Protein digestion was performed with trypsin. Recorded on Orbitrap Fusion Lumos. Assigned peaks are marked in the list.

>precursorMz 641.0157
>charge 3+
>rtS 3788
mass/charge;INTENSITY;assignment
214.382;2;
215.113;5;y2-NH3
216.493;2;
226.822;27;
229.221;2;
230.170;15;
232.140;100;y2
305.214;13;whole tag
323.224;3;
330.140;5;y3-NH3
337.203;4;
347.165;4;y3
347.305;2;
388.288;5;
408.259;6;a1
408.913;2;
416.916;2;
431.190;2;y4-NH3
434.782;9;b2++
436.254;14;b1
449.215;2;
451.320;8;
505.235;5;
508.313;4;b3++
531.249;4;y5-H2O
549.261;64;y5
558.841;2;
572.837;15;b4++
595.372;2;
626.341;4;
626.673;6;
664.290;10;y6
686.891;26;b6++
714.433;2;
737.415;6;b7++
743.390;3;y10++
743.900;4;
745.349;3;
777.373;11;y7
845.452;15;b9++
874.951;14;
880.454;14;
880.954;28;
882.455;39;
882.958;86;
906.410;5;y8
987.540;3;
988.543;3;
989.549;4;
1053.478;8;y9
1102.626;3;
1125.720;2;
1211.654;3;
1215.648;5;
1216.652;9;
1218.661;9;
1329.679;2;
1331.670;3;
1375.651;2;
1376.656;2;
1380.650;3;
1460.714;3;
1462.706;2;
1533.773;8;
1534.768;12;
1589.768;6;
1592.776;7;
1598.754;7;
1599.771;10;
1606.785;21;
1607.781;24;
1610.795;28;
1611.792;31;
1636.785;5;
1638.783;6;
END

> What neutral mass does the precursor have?
Evaluating 3 × (m/z − 1.00728) gives 1920.025 Da.

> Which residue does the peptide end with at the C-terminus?
Arginine, symbol R.

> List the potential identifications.
[TMTpro]-MK[TMTpro]FELDTTDGR
Conf.: 99%
Also possible: -

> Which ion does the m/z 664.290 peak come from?
The identity of the m/z 664.290 peak is y6: the last 6 residues (DTTDGR), charge 1+.

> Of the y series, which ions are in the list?
y2, y3, y5, y6, y7, y8, y9 and y10.

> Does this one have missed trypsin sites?
1: after K2.

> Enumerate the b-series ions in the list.
b1, b2, b3, b4, b6, b7 and b9.